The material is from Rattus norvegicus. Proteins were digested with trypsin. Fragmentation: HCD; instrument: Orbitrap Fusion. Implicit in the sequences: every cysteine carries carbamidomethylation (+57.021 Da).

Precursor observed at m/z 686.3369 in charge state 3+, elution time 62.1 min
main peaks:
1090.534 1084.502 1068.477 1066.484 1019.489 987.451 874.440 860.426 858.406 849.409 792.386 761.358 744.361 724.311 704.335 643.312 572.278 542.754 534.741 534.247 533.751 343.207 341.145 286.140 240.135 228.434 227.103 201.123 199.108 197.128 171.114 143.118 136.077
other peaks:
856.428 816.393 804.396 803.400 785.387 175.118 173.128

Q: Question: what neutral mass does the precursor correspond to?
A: Mass (neutral) 2055.989 Da, computed as (m/z − 1.00728) × 3.

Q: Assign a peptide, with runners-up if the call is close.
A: LSGISMDVAVPENTGQDPAR (very high)

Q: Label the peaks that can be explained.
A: 175.118: y1; 343.207: y3; 643.312: y6; 744.361: y7; 858.406: y8; 987.451: y9; 1084.502: y10; 542.754: y10++; 201.123: b2; 704.335: b7; 803.400: b8; 874.440: b9; 1066.484: y10-H2O; 533.751: y10-H2O++; 534.247: y10-NH3++; 240.135: b3-H2O; 785.387: b8-H2O; 856.428: b9-H2O; 173.128: a2; 143.118: internal GI-CO; 171.114: internal GI; 197.128: internal VP; 199.108: internal PE-CO; 227.103: internal PE; 286.140: internal DVA; 341.145: internal PEN

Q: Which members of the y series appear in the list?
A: y1, y3, y6, y7, y8, y9 and y10.